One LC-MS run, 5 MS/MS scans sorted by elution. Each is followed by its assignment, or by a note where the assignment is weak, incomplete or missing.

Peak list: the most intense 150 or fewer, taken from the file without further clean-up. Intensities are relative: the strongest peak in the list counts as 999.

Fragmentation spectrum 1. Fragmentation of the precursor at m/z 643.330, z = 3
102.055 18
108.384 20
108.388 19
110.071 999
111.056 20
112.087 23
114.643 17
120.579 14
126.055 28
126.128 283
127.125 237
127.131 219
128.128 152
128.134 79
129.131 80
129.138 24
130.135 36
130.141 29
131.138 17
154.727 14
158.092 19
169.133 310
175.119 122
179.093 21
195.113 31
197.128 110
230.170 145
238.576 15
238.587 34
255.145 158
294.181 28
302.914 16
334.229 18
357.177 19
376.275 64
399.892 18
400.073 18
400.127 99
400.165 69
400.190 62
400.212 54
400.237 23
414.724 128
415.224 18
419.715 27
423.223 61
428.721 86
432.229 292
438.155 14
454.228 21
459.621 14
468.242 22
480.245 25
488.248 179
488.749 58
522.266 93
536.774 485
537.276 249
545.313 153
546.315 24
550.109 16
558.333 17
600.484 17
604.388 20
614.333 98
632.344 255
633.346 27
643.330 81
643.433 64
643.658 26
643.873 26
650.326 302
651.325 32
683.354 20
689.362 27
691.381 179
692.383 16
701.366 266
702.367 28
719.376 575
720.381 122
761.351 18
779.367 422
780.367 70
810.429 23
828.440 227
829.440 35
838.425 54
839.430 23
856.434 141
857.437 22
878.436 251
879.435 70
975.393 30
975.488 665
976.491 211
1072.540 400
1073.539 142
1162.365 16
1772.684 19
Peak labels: 175.119 -> y1 +R, 522.266 -> y4 +YAP[+15.9949], 650.326 -> y6 +GA, 779.367 -> y7 +E, 878.436 -> y8 +V, 975.488 -> y9 +P, 488.248 -> y9²⁺, 1072.540 -> y10 +P, 536.774 -> y10²⁺, 432.229 -> b2 +[+229.1629]-SD, 545.313 -> b3 +I, 632.344 -> b4 +S, 719.376 -> b5 +S, 856.434 -> b6 +H, 428.721 -> b6²⁺, 158.092 -> y1-NH3, 761.351 -> y7-H2O, 614.333 -> b4-H2O, 701.366 -> b5-H2O, 838.425 -> b6-H2O, 419.715 -> b6-H2O²⁺, 468.242 -> b7-H2O²⁺, 691.381 -> a5, 828.440 -> a6, 643.330 -> prec³⁺, 169.133 -> PV-CO internal, 195.113 -> PP internal, 197.128 -> PV internal, 294.181 -> PPV internal, 357.177 -> VEGA internal, 423.223 -> PPVE internal, 454.228 -> PVEGA internal, 480.245 -> PPVEG internal, 102.055 -> E immonium, 110.071 -> H immonium, 112.087 -> R-NH3 immonium, 230.170 -> whole tag, 126.128 -> tag reporter, 127.125 -> tag reporter, 127.131 -> tag reporter, 128.128 -> tag reporter, 128.134 -> tag reporter, 129.131 -> tag reporter, 129.138 -> tag reporter, 130.135 -> tag reporter, 130.141 -> tag reporter, 131.138 -> tag reporter, 488.749 -> y9²⁺ M+1, 537.276 -> y10²⁺ M+1, 546.315 -> b3 M+1, 633.346 -> b4 M+1, 651.325 -> y6 M+1, 692.383 -> a5 M+1, 702.367 -> b5-H2O M+1, 720.381 -> b5 M+1, 780.367 -> y7 M+1, 829.440 -> a6 M+1, 839.430 -> b6-H2O M+1, 857.437 -> b6 M+1, 879.435 -> y8 M+1, 976.491 -> y9 M+1, 1073.539 -> y10 M+1
Hits: {"[+229.1629]-SDISSHPPVEGAYAP[+15.9949]R": "outside chance"}
Neutral mass: 1926.968 Da

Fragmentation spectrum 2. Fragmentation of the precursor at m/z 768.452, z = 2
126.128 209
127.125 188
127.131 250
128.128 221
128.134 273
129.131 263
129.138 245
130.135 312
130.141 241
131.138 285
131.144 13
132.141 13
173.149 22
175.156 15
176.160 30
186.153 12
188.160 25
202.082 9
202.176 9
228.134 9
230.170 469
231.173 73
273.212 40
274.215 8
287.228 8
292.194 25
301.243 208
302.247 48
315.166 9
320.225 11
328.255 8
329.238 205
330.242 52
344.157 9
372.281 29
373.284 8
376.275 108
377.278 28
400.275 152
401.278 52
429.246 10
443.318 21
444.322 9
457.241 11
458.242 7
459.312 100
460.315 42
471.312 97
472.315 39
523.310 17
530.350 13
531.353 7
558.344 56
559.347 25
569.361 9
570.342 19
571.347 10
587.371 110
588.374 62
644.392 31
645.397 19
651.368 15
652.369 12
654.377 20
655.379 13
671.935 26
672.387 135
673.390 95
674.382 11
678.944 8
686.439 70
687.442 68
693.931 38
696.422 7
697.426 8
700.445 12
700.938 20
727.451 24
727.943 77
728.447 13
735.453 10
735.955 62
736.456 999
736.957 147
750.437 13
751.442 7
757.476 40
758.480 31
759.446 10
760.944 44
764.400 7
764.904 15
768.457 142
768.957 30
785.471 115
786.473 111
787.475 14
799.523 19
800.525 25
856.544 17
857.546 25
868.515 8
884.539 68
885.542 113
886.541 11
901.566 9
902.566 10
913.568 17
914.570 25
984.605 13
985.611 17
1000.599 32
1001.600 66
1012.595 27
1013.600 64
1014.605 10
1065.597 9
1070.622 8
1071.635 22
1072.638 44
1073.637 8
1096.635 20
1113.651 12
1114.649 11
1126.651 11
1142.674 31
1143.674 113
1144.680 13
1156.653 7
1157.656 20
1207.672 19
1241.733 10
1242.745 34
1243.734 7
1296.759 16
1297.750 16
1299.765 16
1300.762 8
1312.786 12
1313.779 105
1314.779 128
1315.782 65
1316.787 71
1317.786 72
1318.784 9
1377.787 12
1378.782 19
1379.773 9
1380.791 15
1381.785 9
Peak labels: 376.275 -> y1 +K[+229.1629], 523.310 -> y2 +M[+15.9949], 651.368 -> y3 +Q, 750.437 -> y4 +V, 329.238 -> b1 +[+229.1629]-V, 400.275 -> b2 +A, 471.312 -> b3 +A, 558.344 -> b4 +S, 672.387 -> b5 +N, 785.471 -> b6 +I, 884.539 -> b7 +V, 1012.595 -> b8 +Q, 459.312 -> y2-CH4SO, 587.371 -> y3-CH4SO, 686.439 -> y4-CH4SO, 799.523 -> y5-CH4SO, 913.568 -> y6-CH4SO, 1000.599 -> y7-CH4SO, 1071.635 -> y8-CH4SO, 1142.674 -> y9-CH4SO, 654.377 -> b5-H2O, 301.243 -> a1, 372.281 -> a2, 443.318 -> a3, 530.350 -> a4, 644.392 -> a5, 757.476 -> a6, 856.544 -> a7, 984.605 -> a8, 735.955 -> prec-CH4SO²⁺, 759.446 -> prec-NH3²⁺, 315.166 -> SNI internal, 344.157 -> AASN internal, 230.170 -> whole tag, 126.128 -> tag reporter, 127.125 -> tag reporter, 127.131 -> tag reporter, 128.128 -> tag reporter, 128.134 -> tag reporter, 129.131 -> tag reporter, 129.138 -> tag reporter, 130.135 -> tag reporter, 130.141 -> tag reporter, 131.138 -> tag reporter, 131.144 -> tag reporter, 132.141 -> tag reporter M+1, 231.173 -> whole tag M+1, 302.247 -> a1 M+1, 330.242 -> b1 M+1, 373.284 -> a2 M+1, 377.278 -> y1 M+1, 401.278 -> b2 M+1, 444.322 -> a3 M+1, 460.315 -> y2-CH4SO M+1, 472.315 -> b3 M+1, 531.353 -> a4 M+1, 559.347 -> b4 M+1, 588.374 -> y3-CH4SO M+1, 645.397 -> a5 M+1, 652.369 -> y3 M+1, 655.379 -> b5-H2O M+1, 673.390 -> b5 M+1, 687.442 -> y4-CH4SO M+1, 736.456 -> prec-CH4SO²⁺ M+1, 736.957 -> prec-CH4SO²⁺ M+2, 751.442 -> y4 M+1, 758.480 -> a6 M+1, 786.473 -> b6 M+1, 787.475 -> b6 M+2, 800.525 -> y5-CH4SO M+1, 857.546 -> a7 M+1, 885.542 -> b7 M+1, 886.541 -> b7 M+2, 914.570 -> y6-CH4SO M+1, 985.611 -> a8 M+1, 1001.600 -> y7-CH4SO M+1, 1013.600 -> b8 M+1, 1014.605 -> b8 M+2, 1072.638 -> y8-CH4SO M+1, 1073.637 -> y8-CH4SO M+2, 1143.674 -> y9-CH4SO M+1, 1144.680 -> y9-CH4SO M+2
Hits: {"[+229.1629]-VAASNIVQM[+15.9949]K[+229.1629] selected as M+1": "probable"}
Organism: Rattus norvegicus
Neutral mass: 1534.889 Da (M+1 peak)

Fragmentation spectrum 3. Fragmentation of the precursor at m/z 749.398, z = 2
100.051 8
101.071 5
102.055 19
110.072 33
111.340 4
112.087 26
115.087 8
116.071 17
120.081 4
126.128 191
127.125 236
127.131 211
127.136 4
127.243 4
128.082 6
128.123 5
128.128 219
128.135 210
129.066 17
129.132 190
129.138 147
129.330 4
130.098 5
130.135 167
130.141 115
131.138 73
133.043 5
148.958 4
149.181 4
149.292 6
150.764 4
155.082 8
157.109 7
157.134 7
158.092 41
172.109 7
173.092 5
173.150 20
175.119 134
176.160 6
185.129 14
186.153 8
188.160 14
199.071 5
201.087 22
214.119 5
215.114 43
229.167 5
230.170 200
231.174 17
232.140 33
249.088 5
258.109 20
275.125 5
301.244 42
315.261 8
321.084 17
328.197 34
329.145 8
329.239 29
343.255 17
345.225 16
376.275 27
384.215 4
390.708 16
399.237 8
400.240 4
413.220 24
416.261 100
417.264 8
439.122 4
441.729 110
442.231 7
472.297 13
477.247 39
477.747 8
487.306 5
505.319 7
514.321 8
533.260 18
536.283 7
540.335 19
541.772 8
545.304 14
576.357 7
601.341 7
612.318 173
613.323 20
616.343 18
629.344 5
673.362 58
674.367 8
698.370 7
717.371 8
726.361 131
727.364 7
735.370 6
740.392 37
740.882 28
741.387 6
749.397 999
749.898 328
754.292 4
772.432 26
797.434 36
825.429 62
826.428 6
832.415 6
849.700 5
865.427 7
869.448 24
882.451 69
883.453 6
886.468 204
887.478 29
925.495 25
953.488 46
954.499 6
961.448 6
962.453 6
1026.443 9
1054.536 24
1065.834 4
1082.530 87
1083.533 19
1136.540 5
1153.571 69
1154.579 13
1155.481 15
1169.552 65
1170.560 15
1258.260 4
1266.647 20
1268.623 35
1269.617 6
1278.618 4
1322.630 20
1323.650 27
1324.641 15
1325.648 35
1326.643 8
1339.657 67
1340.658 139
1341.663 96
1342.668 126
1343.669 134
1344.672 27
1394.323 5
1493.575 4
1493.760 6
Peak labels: 175.119 -> y1 +R, 232.140 -> y2 +G, 345.225 -> y3 +L, 416.261 -> y4 +A, 545.304 -> y5 +E, 616.343 -> y6 +A, 673.362 -> y7 +G, 772.432 -> y8 +V, 886.468 -> y9 +N, 1169.552 -> y12 +N[-17.0265]AD, 329.239 -> b1 +[+229.1629]-V, 612.318 -> b4 +N[-17.0265]AD, 726.361 -> b5 +N, 825.429 -> b6 +V, 882.451 -> b7 +G, 953.488 -> b8 +A, 1082.530 -> b9 +E, 1153.571 -> b10 +A, 1266.647 -> b11 +L, 157.109 -> y1-H2O, 158.092 -> y1-NH3, 215.114 -> y2-NH3, 328.197 -> y3-NH3, 399.237 -> y4-NH3, 869.448 -> y9-NH3, 1054.536 -> y11-H2O, 865.427 -> b7-NH3, 1136.540 -> b10-NH3, 301.244 -> a1, 698.370 -> a5, 797.434 -> a6, 925.495 -> a8, 740.392 -> prec-H2O²⁺, 740.882 -> prec-NH3²⁺, 749.397 -> prec²⁺, 101.071 -> GA-CO internal, 129.066 -> GA internal, 157.134 -> AL-CO internal, 173.092 -> AE-CO internal, 185.129 -> AL internal, 201.087 -> AE internal, 214.119 -> NV internal, 258.109 -> GAE internal, 329.145 -> DNV internal, 102.055 -> E immonium, 112.087 -> R-NH3 immonium, 230.170 -> whole tag, 126.128 -> tag reporter, 127.125 -> tag reporter, 127.131 -> tag reporter, 127.136 -> tag reporter, 128.123 -> tag reporter, 128.128 -> tag reporter, 128.135 -> tag reporter, 129.132 -> tag reporter, 129.138 -> tag reporter, 130.135 -> tag reporter, 130.141 -> tag reporter, 131.138 -> tag reporter, 231.174 -> whole tag M+1, 400.240 -> y4-NH3 M+1, 417.264 -> y4 M+1, 613.323 -> b4 M+1, 674.367 -> y7 M+1, 727.364 -> b5 M+1, 741.387 -> prec-NH3²⁺ M+1, 749.898 -> prec²⁺ M+1, 826.428 -> b6 M+1, 883.453 -> b7 M+1, 887.478 -> y9 M+1, 954.499 -> b8 M+1, 1083.533 -> b9 M+1, 1154.579 -> b10 M+1, 1170.560 -> y12 M+1
Hits: {"[+229.1629]-VN[-17.0265]ADNVGAEALGR": "uncertain"}
Neutral mass: 1496.781 Da

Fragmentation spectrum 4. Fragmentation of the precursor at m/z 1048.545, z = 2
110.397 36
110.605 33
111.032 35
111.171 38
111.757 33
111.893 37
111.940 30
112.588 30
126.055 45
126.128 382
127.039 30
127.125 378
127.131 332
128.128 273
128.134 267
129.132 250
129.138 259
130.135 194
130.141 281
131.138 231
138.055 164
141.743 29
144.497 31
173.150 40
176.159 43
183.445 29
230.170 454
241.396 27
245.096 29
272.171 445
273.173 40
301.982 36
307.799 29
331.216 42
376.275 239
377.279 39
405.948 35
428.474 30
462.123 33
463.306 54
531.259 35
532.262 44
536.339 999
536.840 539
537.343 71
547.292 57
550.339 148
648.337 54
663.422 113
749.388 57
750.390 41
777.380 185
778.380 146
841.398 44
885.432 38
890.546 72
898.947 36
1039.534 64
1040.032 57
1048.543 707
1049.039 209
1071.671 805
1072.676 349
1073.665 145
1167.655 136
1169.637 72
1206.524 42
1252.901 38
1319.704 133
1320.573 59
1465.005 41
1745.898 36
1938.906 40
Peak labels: 376.275 -> y1 +K[+229.1629], 463.306 -> y2 +S, 550.339 -> y3 +S, 663.422 -> y4 +L, 890.546 -> y6 +NL, 331.216 -> b1 +[+229.1629]-T, 547.292 -> b3 +SE, 648.337 -> b4 +T, 777.380 -> b5 +E, 749.388 -> a5, 1039.534 -> prec-NH3²⁺, 230.170 -> whole tag, 126.128 -> tag reporter, 127.125 -> tag reporter, 127.131 -> tag reporter, 128.128 -> tag reporter, 128.134 -> tag reporter, 129.132 -> tag reporter, 129.138 -> tag reporter, 130.135 -> tag reporter, 130.141 -> tag reporter, 131.138 -> tag reporter, 377.279 -> y1 M+1, 750.390 -> a5 M+1, 778.380 -> b5 M+1, 1040.032 -> prec-NH3²⁺ M+1
Hits: {"[+229.1629]-TSETEPSEDNLLSSK[+229.1629] selected as M+1": "probable"}
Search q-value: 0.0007
Organism: Rattus norvegicus
Neutral mass: 2095.075 Da (M+1 peak)

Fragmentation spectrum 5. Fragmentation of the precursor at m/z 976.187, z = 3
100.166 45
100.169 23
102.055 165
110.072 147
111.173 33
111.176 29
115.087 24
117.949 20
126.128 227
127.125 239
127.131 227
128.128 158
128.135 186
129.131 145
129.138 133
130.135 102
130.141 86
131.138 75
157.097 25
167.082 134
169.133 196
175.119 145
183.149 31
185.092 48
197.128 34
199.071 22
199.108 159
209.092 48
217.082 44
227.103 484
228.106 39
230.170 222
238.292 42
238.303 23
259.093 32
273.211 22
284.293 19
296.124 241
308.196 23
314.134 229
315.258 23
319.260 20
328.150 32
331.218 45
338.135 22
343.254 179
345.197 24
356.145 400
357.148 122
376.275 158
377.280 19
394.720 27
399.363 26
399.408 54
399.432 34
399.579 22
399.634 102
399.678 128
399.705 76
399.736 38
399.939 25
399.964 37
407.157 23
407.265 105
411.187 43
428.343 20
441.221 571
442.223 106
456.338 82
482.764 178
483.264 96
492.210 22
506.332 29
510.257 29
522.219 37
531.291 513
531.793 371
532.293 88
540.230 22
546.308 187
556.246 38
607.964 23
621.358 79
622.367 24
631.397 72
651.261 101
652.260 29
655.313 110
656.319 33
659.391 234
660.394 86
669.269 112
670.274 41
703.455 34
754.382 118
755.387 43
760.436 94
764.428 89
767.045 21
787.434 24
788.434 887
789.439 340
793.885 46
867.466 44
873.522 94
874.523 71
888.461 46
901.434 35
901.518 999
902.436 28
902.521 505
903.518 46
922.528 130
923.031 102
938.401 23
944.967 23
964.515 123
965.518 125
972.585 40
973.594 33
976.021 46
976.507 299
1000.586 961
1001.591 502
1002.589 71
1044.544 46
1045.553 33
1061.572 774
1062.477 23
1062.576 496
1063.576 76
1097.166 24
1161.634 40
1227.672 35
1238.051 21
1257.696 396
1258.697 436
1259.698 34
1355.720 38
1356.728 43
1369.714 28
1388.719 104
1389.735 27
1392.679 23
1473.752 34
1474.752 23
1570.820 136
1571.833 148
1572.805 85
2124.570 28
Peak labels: 175.119 -> y1 +R, 441.221 -> y3 +HE, 556.246 -> y4 +D, 655.313 -> y5 +V, 754.382 -> y6 +V, 867.466 -> y7 +L, 964.515 -> y8 +P, 482.764 -> y8²⁺, 1061.572 -> y9 +P, 531.291 -> y9²⁺, 1257.696 -> y11 +PV, 1570.820 -> y14 +PSE, 331.218 -> b1 +[+229.1629]-T, 546.308 -> b3 +TN, 659.391 -> b4 +L, 788.434 -> b5 +E, 901.518 -> b6 +L, 1000.586 -> b7 +V, 1355.720 -> b10 +PEE, 1044.544 -> y9-NH3, 1369.714 -> y12-NH3, 631.397 -> a4, 760.436 -> a5, 873.522 -> a6, 972.585 -> a7, 157.097 -> PS-CO internal, 167.082 -> PS-H2O internal, 169.133 -> VP-CO internal, 185.092 -> PS internal, 197.128 -> VP internal, 199.071 -> SE-H2O internal, 199.108 -> PE-CO internal, 209.092 -> PE-H2O internal, 217.082 -> SE internal, 227.103 -> PE internal, 259.093 -> EE internal, 296.124 -> EPS-H2O internal, 308.196 -> PPL internal, 314.134 -> EPS internal, 338.135 -> PEE-H2O internal, 356.145 -> PEE internal, 407.265 -> VPPL internal, 411.187 -> PSEP internal, 506.332 -> PPLVV internal, 510.257 -> PSEPV internal, 540.230 -> PEEPS internal, 621.358 -> PPLVVD internal, 669.269 -> PEEPSE internal, 102.055 -> E immonium, 110.072 -> H immonium, 230.170 -> whole tag, 126.128 -> tag reporter, 127.125 -> tag reporter, 127.131 -> tag reporter, 128.128 -> tag reporter, 128.135 -> tag reporter, 129.131 -> tag reporter, 129.138 -> tag reporter, 130.135 -> tag reporter, 130.141 -> tag reporter, 131.138 -> tag reporter, 228.106 -> PE internal M+1, 357.148 -> PEE internal M+1, 442.223 -> y3 M+1, 483.264 -> y8²⁺ M+1, 531.793 -> y9²⁺ M+1, 532.293 -> y9²⁺ M+2, 622.367 -> PPLVVD internal M+1, 656.319 -> y5 M+1, 660.394 -> b4 M+1, 670.274 -> PEEPSE internal M+1, 755.387 -> y6 M+1, 789.439 -> b5 M+1, 874.523 -> a6 M+1, 902.521 -> b6 M+1, 903.518 -> b6 M+2, 965.518 -> y8 M+1, 973.594 -> a7 M+1, 1001.591 -> b7 M+1, 1002.589 -> b7 M+2, 1045.553 -> y9-NH3 M+1, 1062.576 -> y9 M+1, 1063.576 -> y9 M+2, 1258.697 -> y11 M+1, 1259.698 -> y11 M+2, 1356.728 -> b10 M+1, 1571.833 -> y14 M+1
Hits: {"[+229.1629]-TTNLELVPEEPSEPVPPLVVDHER selected as M+1": "secure"}
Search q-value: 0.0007
Organism: Rattus norvegicus
Neutral mass: 2925.539 Da (M+1 peak)

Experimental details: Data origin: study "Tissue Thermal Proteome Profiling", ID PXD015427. Sample from Rattus norvegicus. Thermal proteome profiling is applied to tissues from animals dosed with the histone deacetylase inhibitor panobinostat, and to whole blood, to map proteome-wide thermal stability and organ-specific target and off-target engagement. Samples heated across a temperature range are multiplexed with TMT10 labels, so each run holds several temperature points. Enzyme: trypsin. Tandem mass spectra were obtained on Q Exactive by means of HCD fragmentation.